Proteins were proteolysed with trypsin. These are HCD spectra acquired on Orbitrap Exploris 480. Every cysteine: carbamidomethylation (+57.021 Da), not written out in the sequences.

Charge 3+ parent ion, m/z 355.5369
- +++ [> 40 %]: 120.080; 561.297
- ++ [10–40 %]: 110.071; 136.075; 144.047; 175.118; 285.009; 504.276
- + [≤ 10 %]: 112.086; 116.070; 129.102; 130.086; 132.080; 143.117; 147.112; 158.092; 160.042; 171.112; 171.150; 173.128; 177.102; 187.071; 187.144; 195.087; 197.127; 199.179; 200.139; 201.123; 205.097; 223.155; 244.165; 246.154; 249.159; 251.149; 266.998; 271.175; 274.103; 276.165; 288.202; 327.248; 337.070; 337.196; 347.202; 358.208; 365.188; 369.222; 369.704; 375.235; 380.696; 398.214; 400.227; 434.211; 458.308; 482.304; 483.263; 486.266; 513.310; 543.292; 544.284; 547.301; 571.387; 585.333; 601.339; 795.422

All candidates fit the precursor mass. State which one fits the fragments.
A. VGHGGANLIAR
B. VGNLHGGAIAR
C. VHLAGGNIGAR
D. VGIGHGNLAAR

D, namely VGIGHGNLAAR. The number of matched b and y ions is 3 for A, 3 for B, 3 for C and 7 for D.

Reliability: 99%
Annotation:
y1	175.118
y2	246.154
y6	601.339
y7++	369.704
y8	795.422
y8++	398.214
y10++	483.263
y1-NH3	158.092
a2	129.102
imm. H	110.071
imm. R-NH3	112.086